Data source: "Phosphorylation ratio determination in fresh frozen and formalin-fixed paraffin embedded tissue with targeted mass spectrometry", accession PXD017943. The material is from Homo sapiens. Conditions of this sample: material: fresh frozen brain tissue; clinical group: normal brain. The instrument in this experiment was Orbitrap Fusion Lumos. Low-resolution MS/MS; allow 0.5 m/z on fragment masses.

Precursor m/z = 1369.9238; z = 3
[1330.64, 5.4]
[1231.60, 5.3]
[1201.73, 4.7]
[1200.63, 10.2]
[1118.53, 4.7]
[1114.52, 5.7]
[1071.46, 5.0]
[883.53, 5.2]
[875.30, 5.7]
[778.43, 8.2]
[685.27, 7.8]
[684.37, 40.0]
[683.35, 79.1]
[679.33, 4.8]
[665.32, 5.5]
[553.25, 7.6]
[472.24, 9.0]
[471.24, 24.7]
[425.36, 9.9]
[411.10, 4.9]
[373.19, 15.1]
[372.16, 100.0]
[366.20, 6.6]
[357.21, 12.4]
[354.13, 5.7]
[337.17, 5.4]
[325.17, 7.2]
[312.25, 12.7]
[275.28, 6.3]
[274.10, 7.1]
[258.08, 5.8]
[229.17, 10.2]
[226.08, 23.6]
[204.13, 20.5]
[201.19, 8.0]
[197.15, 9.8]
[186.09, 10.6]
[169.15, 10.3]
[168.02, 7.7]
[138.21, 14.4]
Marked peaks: no ion series assigned
Sequences that fit: unknown